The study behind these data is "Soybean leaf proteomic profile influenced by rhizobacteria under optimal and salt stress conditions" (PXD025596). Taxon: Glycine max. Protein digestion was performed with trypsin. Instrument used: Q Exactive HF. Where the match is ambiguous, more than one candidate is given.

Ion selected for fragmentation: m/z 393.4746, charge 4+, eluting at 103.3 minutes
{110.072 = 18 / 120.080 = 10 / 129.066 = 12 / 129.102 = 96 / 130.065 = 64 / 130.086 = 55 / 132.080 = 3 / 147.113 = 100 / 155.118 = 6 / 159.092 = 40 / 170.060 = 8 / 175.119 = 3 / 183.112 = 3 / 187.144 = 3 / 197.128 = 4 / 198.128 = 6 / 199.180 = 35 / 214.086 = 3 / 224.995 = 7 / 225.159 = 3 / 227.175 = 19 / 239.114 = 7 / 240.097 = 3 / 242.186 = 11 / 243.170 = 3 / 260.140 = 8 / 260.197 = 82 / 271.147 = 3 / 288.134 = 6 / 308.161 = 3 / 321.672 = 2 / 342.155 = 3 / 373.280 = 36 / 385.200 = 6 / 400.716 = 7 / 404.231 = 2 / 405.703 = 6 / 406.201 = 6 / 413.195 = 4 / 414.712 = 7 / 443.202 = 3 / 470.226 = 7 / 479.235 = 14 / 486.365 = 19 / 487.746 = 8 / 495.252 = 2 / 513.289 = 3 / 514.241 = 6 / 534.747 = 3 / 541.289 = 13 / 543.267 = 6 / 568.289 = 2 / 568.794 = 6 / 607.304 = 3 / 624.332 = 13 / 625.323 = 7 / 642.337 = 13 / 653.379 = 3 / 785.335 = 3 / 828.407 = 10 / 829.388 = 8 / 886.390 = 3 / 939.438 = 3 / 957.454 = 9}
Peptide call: KAGFHTWEQLILK - secure, 99%
Elemental formula: C75H115N19O18; Monoisotopic mass: 1569.8667 Da; Error: +1.6 ppm; Share of listed intensity explained: 78%; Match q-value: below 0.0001; Observed mass: 1569.869 Da; Order not shown by the fragments: K1-F4
Fragment annotation:
y1	147.11
y2	260.20
y3	373.28
y3(2+)	187.14
y4	486.37
b4	404.23
b5	541.29
b5(2+)	271.15
b6	642.34
b6(2+)	321.67
b7	828.41
b7(2+)	414.71
b8	957.45
b8(2+)	479.24
b9(2+)	543.27
y1-H2O	129.10
y1-NH3	130.09
y2-H2O	242.19
y2-NH3	243.17
b2-NH3	183.11
b3-H2O(2+)	120.08
b7-H2O(2+)	405.70
b7-NH3(2+)	406.20
b8-H2O	939.44
b8-H2O(2+)	470.23
b9-NH3(2+)	534.75
a5	513.29
internal AG	129.07
internal LI-CO	199.18
internal LI	227.18
internal HT	239.11
internal TW-CO	260.14
internal TW	288.13
internal GFH	342.16
internal AGFH	413.20
internal GFHT	443.20
imm(H)	110.07
imm(W)	159.09